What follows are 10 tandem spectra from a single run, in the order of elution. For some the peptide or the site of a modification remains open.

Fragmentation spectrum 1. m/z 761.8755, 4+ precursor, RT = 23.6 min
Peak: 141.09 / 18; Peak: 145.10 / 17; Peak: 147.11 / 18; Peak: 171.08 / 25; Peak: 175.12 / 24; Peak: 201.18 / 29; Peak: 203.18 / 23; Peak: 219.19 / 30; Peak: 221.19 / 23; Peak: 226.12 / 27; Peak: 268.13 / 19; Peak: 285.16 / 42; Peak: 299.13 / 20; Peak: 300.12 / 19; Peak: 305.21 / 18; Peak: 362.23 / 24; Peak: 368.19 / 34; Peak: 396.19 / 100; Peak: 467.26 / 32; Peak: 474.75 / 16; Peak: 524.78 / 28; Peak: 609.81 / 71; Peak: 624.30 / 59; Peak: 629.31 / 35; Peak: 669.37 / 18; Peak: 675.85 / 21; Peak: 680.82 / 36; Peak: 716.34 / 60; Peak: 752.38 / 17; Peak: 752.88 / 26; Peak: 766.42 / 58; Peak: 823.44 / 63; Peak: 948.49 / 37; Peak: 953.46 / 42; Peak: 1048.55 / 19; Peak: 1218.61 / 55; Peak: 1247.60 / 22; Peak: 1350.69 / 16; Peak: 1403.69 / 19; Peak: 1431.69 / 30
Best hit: (+304.21)-RGEP(+15.99)GMP(+15.99)GEP(+15.99)APP(+15.99)GQP(+15.99)GPQGPP(+15.99)GVAGPR, very low, 35%
Observed mass: 3043.473 Da
Ion assignments: {"internal PP(+15.99)GQ": 396.19, "y13++": 609.81, "y9": 823.44, "b11++": 716.34, "b9++": 624.30, "y8": 766.42, "y13": 1218.61, "internal GVAG": 285.16, "b6": 948.49, "b10++": 680.82, "b11": 1431.69, "y11++": 524.78, "internal PQ": 226.12, "internal P(+15.99)G": 171.08, "y1": 175.12, "b9": 1247.60, "internal P(+15.99)GQ": 299.13, "y15": 1403.69, "internal GEP(+15.99)": 300.12, "y11": 1048.55, "internal PP(+15.99)G": 268.13, "y7": 669.37, "b6++": 474.75}

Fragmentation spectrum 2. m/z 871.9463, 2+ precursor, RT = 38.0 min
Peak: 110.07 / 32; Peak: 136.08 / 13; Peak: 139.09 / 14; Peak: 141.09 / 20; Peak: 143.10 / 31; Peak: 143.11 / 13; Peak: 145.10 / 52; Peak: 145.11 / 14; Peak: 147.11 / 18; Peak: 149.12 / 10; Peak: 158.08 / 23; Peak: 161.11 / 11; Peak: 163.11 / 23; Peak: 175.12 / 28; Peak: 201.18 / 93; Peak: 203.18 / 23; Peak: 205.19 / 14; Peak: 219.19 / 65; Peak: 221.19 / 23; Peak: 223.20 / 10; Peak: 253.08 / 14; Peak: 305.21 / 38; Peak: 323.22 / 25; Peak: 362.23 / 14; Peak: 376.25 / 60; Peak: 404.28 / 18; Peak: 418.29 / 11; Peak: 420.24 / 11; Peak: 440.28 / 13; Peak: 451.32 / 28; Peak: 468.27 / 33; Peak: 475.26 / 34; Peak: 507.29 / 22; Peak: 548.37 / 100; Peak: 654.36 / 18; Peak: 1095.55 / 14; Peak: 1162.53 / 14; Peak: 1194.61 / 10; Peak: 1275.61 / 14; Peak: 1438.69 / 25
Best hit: (+304.21)-YIC(+57.02)QAVNN(+0.98)AGTAR, very low, 35% or (+304.21)-YIC(+57.02)QAVN(+0.98)NAGTAR, very low, 10%
Observed mass: 1741.878 Da
Ion assignments, taking the likeliest candidate: {"y5": 475.26, "b1": 468.27, "y1": 175.12, "y12": 1275.61, "y11": 1162.53, "Y immonium": 136.08, "a1": 440.28}

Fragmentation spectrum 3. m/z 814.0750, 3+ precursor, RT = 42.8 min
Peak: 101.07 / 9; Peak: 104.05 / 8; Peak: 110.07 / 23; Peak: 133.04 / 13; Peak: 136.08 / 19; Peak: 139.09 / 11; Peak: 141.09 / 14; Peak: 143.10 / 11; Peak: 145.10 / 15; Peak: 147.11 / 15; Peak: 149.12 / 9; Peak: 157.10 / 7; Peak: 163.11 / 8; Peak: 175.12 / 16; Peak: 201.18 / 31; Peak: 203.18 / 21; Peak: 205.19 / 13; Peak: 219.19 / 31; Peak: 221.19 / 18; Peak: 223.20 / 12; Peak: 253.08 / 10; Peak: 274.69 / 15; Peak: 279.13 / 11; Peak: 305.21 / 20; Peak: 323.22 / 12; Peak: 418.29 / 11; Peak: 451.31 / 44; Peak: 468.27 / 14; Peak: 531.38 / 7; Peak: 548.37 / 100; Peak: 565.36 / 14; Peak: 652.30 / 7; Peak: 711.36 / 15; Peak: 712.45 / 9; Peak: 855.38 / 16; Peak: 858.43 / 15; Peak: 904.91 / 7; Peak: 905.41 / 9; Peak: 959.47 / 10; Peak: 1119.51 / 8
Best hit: (+304.21)-YNEFTC(+57.02)LN(+0.98)GSQC(+57.02)IPK(+304.21), moderate, 80% or (+304.21)-YNEFTC(+57.02)LNGSQC(+57.02)IPK(+304.21) picked at isotope +1, very low, 5%
Protein: Basement membrane-specific heparan sulfate proteoglycan core protein (C7M84_024880, A0A3R7MHL2)
Observed mass: 2439.203 Da
Ion assignments, taking the likeliest candidate: {"y2": 548.37, "y1": 451.31, "Y immonium": 136.08, "y2++": 274.69, "b3": 711.36, "b4": 858.43, "b1": 468.27, "C(cam) immonium": 133.04, "b5": 959.47, "Q immonium": 101.07, "b6": 1119.51}

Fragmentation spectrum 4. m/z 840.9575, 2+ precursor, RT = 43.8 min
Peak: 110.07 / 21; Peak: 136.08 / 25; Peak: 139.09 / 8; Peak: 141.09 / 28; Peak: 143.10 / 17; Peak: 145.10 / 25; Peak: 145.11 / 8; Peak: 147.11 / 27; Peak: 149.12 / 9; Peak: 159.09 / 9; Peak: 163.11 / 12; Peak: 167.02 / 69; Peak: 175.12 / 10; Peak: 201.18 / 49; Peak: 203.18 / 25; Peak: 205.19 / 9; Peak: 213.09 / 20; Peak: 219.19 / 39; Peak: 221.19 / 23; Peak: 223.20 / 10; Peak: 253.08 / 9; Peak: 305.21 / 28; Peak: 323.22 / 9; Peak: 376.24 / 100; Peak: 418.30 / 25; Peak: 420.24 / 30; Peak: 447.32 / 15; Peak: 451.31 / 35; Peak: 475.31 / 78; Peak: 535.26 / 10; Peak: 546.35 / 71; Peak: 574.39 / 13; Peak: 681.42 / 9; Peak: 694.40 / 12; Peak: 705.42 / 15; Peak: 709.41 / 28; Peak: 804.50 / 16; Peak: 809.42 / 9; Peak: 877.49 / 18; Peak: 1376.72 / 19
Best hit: unassigned
Observed mass: 1679.900 Da

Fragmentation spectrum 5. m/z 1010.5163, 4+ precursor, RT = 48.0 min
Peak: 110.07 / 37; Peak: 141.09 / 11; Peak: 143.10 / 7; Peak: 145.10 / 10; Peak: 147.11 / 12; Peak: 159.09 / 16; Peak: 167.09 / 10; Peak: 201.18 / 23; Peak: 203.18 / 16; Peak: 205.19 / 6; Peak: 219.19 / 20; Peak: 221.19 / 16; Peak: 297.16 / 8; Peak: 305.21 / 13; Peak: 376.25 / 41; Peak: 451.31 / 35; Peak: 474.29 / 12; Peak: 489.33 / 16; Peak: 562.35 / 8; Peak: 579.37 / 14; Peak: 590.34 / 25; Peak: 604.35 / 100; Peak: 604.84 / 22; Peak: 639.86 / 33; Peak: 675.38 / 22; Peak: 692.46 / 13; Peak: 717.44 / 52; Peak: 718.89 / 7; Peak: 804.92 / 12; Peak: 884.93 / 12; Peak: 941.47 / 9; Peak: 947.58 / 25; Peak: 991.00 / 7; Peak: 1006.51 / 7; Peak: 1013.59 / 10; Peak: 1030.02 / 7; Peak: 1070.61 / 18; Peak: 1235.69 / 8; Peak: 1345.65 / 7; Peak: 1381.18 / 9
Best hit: (+304.21)-AIDIPAQGHAASGDC(+57.02)IVSGWGALTEGGSSPSALQK(+304.21) plus a sodium ion in place of a proton (+21.982 Da), site not determined, high, 90%
Observed mass: 4038.036 Da
Ion assignments: {"b3": 604.35, "b4": 717.44, "b1": 376.25, "H immonium": 110.07, "y1": 451.31, "b10++": 639.86, "y6": 947.58, "b11++": 675.38, "b8": 1070.61, "W immonium": 159.09, "b2": 489.33, "y2": 579.37, "y3": 692.46, "b14++": 804.92, "b15++": 884.93, "y6++": 474.29, "b7": 1013.59, "b16++": 941.47, "y25++": 1381.18, "y10": 1235.69, "y2-NH3": 562.35, "internal PAQ": 297.16, "y18++": 1030.02, "b12++": 718.89, "b17++": 991.00, "y24++": 1345.65}

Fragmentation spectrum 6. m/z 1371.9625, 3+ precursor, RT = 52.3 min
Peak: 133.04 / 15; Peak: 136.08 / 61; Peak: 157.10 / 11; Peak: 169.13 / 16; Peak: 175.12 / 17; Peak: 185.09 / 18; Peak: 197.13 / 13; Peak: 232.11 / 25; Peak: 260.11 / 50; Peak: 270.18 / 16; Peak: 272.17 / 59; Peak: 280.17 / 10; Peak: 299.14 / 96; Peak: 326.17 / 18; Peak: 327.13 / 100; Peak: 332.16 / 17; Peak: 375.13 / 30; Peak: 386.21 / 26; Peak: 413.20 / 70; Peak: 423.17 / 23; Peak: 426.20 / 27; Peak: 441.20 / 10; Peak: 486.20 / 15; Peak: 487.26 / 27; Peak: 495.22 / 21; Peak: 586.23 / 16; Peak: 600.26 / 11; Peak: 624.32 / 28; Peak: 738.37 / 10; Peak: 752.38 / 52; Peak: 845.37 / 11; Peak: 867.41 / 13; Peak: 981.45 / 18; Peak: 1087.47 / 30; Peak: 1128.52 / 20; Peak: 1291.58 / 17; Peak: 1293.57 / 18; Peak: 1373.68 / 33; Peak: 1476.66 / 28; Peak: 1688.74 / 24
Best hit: YYVC(+57.02)VDTSGTGVLLPSIDPVEC(+57.02)PDGQYFNDQHTNPR, high, 90%
Modified residues: carbamidomethylation on C4 and carbamidomethylation on C22
Calculated monoisotopic mass: 4112.8520 Da
Error: +3.3 ppm
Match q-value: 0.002
Protein: Peritrophin-44-like protein (C7M84_008578, A0A423T995)
Observed mass: 4112.866 Da
Residues whose order the peaks leave open: V5-L14, P15-D18, P19-C22, P23-D24, G25-Q26
Ion assignments: {"b2": 327.13, "a2": 299.14, "internal PSID": 413.20, "Y immonium": 136.08, "y2": 272.17, "y6": 752.38, "internal VC(+57.02)": 260.11, "y18++": 1087.47, "internal C(+57.02)VD": 375.13, "y12": 1476.66, "y5": 624.32, "y4": 487.26, "b3": 426.20, "y3": 386.21, "internal VC(+57.02)-CO": 232.11, "y14": 1688.74, "internal YVC(+57.02)": 423.17, "y9": 1128.52, "internal PS": 185.09, "y8": 981.45, "internal IDP": 326.17, "y22++": 1293.57, "y10": 1291.58, "y1": 175.12, "b4": 586.23, "internal PV-CO": 169.13, "internal GVL": 270.18, "internal PVEC(+57.02)": 486.20, "C(cam) immonium": 133.04, "y7": 867.41, "internal PV": 197.13, "internal GV": 157.10, "internal DPVE": 441.20}

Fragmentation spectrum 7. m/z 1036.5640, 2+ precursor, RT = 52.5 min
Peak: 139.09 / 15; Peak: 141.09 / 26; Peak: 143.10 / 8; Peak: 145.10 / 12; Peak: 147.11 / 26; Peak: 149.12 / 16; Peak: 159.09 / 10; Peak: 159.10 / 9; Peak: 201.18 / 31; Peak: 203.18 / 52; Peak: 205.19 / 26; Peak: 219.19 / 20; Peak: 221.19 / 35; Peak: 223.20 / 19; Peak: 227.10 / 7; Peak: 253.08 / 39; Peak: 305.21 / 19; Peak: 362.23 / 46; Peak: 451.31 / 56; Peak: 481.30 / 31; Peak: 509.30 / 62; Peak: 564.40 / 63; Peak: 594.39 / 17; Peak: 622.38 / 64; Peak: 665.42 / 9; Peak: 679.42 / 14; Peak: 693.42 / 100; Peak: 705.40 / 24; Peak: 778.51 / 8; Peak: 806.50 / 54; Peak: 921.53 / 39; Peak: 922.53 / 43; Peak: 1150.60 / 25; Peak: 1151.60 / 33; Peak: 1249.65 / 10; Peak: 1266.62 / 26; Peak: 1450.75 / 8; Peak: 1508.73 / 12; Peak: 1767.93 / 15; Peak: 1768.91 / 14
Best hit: (+304.21)-GFLAIN(+0.98)NDGWDLK(+304.21), very high, 99%
Modified residues: an iTRAQ 8-plex tag on the N-terminus, deamidation on N6 and an iTRAQ 8-plex tag on K13
Calculated monoisotopic mass: 2071.1200 Da
Error: -3.1 ppm
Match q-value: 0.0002
Observed mass: 2071.113 Da
Residues whose order the peaks leave open: N7-D8, G9-W10
Ion assignments: {"b4": 693.42, "b3": 622.38, "y2": 564.40, "b2": 509.30, "y1": 451.31, "b5": 806.50, "b1": 362.23, "y5": 922.53, "b6": 921.53, "y7": 1151.60, "a2": 481.30, "y8": 1266.62, "b8": 1150.60, "a3": 594.39, "y3": 679.42, "b11": 1508.73, "W immonium": 159.09, "a4": 665.42, "a5": 778.51, "y10": 1450.75}

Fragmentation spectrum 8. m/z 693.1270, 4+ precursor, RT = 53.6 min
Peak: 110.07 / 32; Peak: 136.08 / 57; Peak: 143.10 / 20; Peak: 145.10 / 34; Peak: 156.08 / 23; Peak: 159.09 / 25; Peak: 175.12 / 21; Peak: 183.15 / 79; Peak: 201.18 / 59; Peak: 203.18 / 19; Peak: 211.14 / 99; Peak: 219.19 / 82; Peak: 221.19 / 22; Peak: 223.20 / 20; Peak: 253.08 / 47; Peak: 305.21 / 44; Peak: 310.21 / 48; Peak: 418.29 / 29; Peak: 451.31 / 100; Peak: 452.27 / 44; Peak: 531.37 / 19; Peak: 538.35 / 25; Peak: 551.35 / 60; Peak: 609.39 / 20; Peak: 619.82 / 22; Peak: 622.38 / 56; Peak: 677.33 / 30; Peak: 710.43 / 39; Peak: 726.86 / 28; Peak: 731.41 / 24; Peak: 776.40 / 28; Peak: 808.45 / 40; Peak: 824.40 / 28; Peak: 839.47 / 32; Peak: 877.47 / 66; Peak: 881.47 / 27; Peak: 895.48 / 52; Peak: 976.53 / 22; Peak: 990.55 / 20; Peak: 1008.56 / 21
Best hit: (+304.21)-FVAAN(+0.98)SLPLVVDFN(+0.98)HETASK(+304.21), very high, 98%
Modified residues: an iTRAQ 8-plex tag on the N-terminus, deamidation on N5, deamidation on N14 and an iTRAQ 8-plex tag on K20
Calculated monoisotopic mass: 2768.4846 Da
Error: -2.1 ppm
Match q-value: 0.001
Observed mass: 2768.479 Da
Residues whose order the peaks leave open: F1-V2, A4-N5, P8-L9, F13-N14
Ion assignments: {"y1": 451.31, "internal LP": 211.14, "internal LP-CO": 183.15, "b6-H2O": 877.47, "b2": 551.35, "b3": 622.38, "b6": 895.48, "internal PLV": 310.21, "b5": 808.45, "y4": 710.43, "H immonium": 110.07, "y5": 839.47, "y9++": 677.33, "y10++": 726.86, "y11++": 776.40, "y13++": 881.47, "y2": 538.35, "y8++": 619.82, "y6": 976.53, "b7": 1008.56, "b7-H2O": 990.55, "y3": 609.39}

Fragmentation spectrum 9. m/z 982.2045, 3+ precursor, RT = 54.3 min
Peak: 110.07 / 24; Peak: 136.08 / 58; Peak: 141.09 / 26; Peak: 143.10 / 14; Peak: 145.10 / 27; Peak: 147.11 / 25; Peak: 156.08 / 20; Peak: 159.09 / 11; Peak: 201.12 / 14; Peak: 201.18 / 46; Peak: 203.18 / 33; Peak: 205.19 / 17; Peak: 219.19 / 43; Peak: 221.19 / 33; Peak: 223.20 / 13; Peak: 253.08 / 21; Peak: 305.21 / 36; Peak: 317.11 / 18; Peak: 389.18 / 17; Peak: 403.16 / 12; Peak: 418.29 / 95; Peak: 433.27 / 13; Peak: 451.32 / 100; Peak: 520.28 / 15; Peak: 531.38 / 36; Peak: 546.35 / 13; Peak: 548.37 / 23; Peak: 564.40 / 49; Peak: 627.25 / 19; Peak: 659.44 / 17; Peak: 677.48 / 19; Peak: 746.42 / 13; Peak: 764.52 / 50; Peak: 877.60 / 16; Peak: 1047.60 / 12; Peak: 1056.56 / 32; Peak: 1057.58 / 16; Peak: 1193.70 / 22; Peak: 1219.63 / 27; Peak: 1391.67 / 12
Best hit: (+304.21)-IIQH(+15.99)EDYNGFTISNDISLLK(+304.21), very low, 35% or (+304.21)-IIQH(+15.99)EDYNGFTLSNDISLLK(+304.21), very low, 35%
Observed mass: 2943.592 Da
Ion assignments, taking the likeliest candidate: {"y1": 451.32, "b1": 418.29, "Y immonium": 136.08, "y4": 764.52, "y2": 564.40, "b2": 531.38, "b6": 1056.56, "b7": 1219.63, "H immonium": 110.07, "y8": 1193.70, "y3": 677.48, "internal SND": 317.11, "b3": 659.44, "y5": 877.60, "b6-NH3++": 520.28, "internal IS": 201.12}

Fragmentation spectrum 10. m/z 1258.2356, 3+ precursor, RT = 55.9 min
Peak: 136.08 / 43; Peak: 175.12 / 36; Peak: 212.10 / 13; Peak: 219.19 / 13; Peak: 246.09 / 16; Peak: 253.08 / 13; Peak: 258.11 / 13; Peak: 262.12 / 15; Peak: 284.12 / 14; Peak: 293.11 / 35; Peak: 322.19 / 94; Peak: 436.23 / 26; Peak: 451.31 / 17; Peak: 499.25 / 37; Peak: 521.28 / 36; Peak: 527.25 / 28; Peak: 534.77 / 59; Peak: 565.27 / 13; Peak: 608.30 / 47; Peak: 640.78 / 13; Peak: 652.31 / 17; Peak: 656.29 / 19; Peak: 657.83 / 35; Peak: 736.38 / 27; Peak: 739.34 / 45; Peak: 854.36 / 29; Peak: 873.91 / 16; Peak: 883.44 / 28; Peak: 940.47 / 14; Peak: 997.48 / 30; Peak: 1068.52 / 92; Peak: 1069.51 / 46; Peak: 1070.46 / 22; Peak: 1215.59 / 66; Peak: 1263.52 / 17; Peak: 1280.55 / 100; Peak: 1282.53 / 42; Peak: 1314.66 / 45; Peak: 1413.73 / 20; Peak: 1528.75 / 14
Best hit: (+304.21)-TDTNFGGAFVVDSIMN(+0.98)FNQEPNSQDSSENFR, very low, 30% or (+304.21)-TDTNFGGAFVVDSIMNFN(+0.98)QEPNSQDSSENFR, very low, 30% or (+304.21)-TDTNFGGAFVVDSIMNFNQEPNSQDSSENFR picked at isotope +1, very low, 20% or (+304.21)-TDTNFGGAFVVDSIMNFNQ(+0.98)EPNSQDSSENFR, very low, 10%
Protein: Peptidase M28 domain-containing protein (C7M84_012066, A0A423SZU1)
Observed mass: 3771.685 Da
Ion assignments, taking the likeliest candidate: {"y11": 1280.55, "y2": 322.19, "b8": 1068.52, "b9": 1215.59, "y6": 739.34, "b10": 1314.66, "y1": 175.12, "b2": 521.28, "b7": 997.48, "y7": 854.36, "b5": 883.44, "b4": 736.38, "y3": 436.23, "y18-H2O++": 1070.46, "b11": 1413.73, "y5": 652.31, "y11-NH3": 1263.52, "internal NF": 262.12, "b6": 940.47, "b12": 1528.75, "internal PN": 212.10, "y4": 565.27, "internal QE": 258.11, "y11++": 640.78}

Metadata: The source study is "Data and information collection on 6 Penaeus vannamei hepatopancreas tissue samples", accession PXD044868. Organism of origin: Penaeus vannamei. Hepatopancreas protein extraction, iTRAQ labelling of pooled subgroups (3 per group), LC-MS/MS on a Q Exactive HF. Recorded for this sample: material: hepatopancreas; treatment: white spot syndrome virus infection; time: 12 h post infection. The digestion used trypsin. Note that the instrument was Q Exactive HF.